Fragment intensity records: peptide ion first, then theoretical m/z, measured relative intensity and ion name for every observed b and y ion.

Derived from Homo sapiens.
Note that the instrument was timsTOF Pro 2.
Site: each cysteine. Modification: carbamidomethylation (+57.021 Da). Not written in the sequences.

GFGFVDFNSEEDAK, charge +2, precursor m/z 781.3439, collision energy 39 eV
1) 262.119; 44 [b3]
2) 333.177; 35 [y3]
3) 409.187; 34 [b4]
4) 462.219; 34 [y4]
5) 508.255; 33 [b5]
6) 623.282; 29 [b6]
7) 678.294; 26 [y6]
8) 770.351; 21 [b7]
9) 792.337; 7 [y7]
10) 939.405; 22 [y8]
11) 1054.432; 100 [y9]
12) 1153.501; 34 [y10]
13) 1229.511; 24 [b11]
14) 1357.591; 15 [y12]

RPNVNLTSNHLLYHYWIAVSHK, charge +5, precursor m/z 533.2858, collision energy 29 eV
1) 368.204; 18 [b3]
2) 467.272; 25 [b4]
3) 470.272; 51 [y4]
4) 541.309; 33 [y5]
5) 581.315; 100 [b5]
6) 654.393; 66 [y6]
7) 765.417; 57 [y12^2]
8) 840.473; 44 [y7]
9) 934.484; 56 [y15^2]
10) 1003.536; 57 [y8]

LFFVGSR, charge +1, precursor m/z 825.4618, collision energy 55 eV
1) 261.160; 53 [b2]
2) 319.172; 47 [y3]
3) 408.228; 35 [b3]
4) 418.241; 57 [y4]
5) 507.297; 29 [b4]
6) 564.318; 100 [b5]
7) 565.309; 33 [y5]
8) 651.350; 17 [b6]

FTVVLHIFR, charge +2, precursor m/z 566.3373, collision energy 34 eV
1) 322.187; 96 [y2]
2) 348.192; 66 [b3]
3) 435.271; 67 [y3]
4) 447.260; 33 [b4]
5) 572.330; 57 [y4]
6) 685.414; 60 [y5]
7) 784.483; 100 [y6]
8) 883.551; 28 [y7]
9) 984.599; 13 [y8]